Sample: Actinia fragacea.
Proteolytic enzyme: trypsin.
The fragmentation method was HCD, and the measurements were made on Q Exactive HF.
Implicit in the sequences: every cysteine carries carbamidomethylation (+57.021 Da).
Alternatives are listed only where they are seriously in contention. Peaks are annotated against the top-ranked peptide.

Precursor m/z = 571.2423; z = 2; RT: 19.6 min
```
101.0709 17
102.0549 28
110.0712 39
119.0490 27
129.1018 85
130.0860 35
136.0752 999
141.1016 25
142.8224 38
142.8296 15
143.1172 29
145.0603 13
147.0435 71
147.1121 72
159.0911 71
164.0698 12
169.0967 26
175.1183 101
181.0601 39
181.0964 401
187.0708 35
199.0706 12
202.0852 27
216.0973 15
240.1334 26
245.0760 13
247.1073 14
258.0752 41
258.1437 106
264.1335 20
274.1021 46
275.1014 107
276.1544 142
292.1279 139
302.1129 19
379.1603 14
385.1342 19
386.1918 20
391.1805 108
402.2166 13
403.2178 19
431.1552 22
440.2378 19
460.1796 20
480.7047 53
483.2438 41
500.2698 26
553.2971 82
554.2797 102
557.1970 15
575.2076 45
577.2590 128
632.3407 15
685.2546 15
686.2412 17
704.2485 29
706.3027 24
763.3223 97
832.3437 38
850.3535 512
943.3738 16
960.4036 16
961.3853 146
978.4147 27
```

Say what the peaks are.
y1: 147.1121
y2: 276.1544
y3: 391.1805
y4: 577.2590
y5: 706.3027
y6: 763.3223
y7: 850.3535
y8: 978.4147
b2: 292.1279
b3: 379.1603
y1-H2O: 129.1018
y1-NH3: 130.0860
y2-H2O: 258.1437
y7-H2O: 832.3437
y8-H2O: 960.4036
y8-NH3: 961.3853
y8-H2O^2+: 480.7047
b2-NH3: 275.1014
a2: 264.1335
internal-SG: 145.0603
internal-GE: 187.0708
internal-QS: 216.0973
internal-DE: 245.0760
internal-SGE: 274.1021
internal-WD: 302.1129
internal-EWD: 431.1552
internal-SGEW: 460.1796
immonium Q: 101.0709
immonium E: 102.0549
immonium Y: 136.0752
immonium W: 159.0911

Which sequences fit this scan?
YQSGEWDEK, 99%

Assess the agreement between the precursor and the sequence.
Compared with the calculated m/z (571.2435), the error amounts to -2.0 ppm.

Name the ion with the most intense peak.
The ion at m/z 136.0752 is immonium Y, corresponding to the immonium ion of tyrosine.